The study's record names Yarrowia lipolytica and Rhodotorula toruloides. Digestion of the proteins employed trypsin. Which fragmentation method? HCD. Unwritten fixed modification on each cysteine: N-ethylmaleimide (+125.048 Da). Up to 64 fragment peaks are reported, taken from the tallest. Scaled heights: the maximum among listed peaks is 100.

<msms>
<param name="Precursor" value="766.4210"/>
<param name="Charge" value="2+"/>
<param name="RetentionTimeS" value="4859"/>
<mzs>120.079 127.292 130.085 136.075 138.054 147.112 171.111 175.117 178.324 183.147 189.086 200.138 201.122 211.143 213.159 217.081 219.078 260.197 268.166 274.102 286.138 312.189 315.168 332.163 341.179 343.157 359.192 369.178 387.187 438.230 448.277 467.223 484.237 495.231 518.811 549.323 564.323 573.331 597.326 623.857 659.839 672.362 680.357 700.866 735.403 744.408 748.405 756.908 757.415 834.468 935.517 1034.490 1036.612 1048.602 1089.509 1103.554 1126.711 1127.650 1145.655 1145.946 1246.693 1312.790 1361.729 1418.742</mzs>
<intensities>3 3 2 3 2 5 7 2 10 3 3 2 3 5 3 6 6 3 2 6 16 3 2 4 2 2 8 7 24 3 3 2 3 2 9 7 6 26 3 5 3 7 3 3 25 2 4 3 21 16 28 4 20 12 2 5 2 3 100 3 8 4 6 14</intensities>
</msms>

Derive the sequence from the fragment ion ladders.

For precursor m/z 766.4210 and charge 2+: neutral mass 1530.827 Da.

y ladder, starting at 19.018 for water plus a proton, read from the C-terminus:
y1 147.112: +128.094 = K
y2 260.197: +113.085 = L/I
y4 448.277: +188.080 = a gap that fits G + M, or S + T (order open)
y5 549.323: +101.046 = T
y6 735.403: +186.080 = W
y7 834.468: +99.065 = V
y8 935.517: +101.049 = T
y9 1048.602: +113.085 = L/I
y10 1145.655: +97.053 = P
y11 1246.693: +101.038 = T
y12 1361.729: +115.036 = D
y13 1418.742: +57.013 = G
What is left from the last y ion to MH+: 113.09 = L/I

Reading from the N-terminal end, the b series starts at a proton (1.007):
b2 171.111: +170.104 = a gap that fits A + V, or G + L/I (order open)
b3 286.138: +115.027 = D
b4 387.187: +101.049 = T
b5 484.237: +97.050 = P
b6 597.326: +113.089 = L/I

Together the steps give LGDTPLTVWT{188.080}LK, with each open stretch written as its mass. Each L may be isoleucine.

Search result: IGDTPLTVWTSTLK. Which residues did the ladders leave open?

The gap of 188.080 is ST, calculated 188.080.
Its calculated mass is 1530.829 Da, and the precursor gives 1530.827.

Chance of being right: 99%
Matched peaks:
1145.655	y(10)
935.517	y(8)
573.331	y(10)++
735.403	y(6)
387.187	b(4)
757.415	parent-H2O++
834.468	y(7)
286.138	b(3)
1418.742	y(13)
1048.602	y(9)
359.192	a(4)
1246.693	y(11)
369.178	b(4)-H2O
549.323	y(5)
171.111	b(2)
672.362	y(12)-H2O++
564.323	y(10)-H2O++
274.102	int GDT
217.081	int DT
1361.729	y(12)
623.857	y(11)++
147.112	y(1)
211.143	int PL
484.237	b(5)
183.147	int PL-CO
597.326	b(6)
700.866	y(13)-H2O++
448.277	y(4)
1127.650	y(10)-H2O
312.189	int TPL
680.357	b(7)-H2O
201.122	int TV
189.086	int TS
260.197	y(2)
130.085	y(1)-NH3